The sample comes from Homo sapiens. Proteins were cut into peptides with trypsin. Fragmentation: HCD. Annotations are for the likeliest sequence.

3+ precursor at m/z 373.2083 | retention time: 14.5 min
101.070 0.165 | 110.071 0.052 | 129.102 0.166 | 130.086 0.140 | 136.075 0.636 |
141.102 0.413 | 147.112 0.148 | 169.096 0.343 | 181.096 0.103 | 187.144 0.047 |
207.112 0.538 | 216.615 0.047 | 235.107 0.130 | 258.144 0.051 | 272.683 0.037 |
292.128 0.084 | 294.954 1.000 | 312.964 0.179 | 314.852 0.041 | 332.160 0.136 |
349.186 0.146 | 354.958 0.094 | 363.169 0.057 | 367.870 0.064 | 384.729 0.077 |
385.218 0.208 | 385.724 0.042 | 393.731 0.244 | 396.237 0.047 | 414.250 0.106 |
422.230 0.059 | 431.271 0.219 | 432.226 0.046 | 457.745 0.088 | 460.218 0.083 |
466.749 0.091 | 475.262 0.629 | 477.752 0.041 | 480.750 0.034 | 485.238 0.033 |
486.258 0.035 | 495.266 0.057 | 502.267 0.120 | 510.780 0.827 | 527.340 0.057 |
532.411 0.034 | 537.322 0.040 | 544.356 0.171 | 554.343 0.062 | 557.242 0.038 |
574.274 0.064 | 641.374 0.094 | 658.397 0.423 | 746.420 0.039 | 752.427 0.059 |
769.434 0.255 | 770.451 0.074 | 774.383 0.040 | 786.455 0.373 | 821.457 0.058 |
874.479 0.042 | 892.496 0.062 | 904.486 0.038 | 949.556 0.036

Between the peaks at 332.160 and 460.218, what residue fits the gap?
It works out to 128.058, which fits glutamine (Q) (residue mass 128.059).

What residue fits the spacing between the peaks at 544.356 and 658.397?
gap=114.041; residue=asparagine (N); residue mass=114.043

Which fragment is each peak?
y1 +K (147.112), y3 +RQ (431.271), y4 +L (544.356), y4²⁺ (272.683), y5 +N (658.397), y6 +Q (786.455), y6²⁺ (393.731), y7²⁺ +Y (475.262), y8²⁺ +A (510.780), b2 +PA (169.096), b3 +Y (332.160), b4 +Q (460.218), b7²⁺ +NLR (422.230), b8²⁺ +Q (486.258), y1-H2O (129.102), y1-NH3 (130.086), y2-NH3 (258.144), y5-NH3 (641.374), y6-NH3 (769.434), y6-NH3²⁺ (385.218), y7-NH3²⁺ (466.749), y8-NH3²⁺ (502.267), a2 (141.102), int. AY-CO (207.112), int. AY (235.107), int. YQ (292.128), immonium Q (101.070), immonium Y (136.075)

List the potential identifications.
* PAYQNLRQK 0.99

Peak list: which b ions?
b2, b3, b4, b7 and b8.

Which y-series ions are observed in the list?
y1, y3, y4, y5, y6, y7 and y8.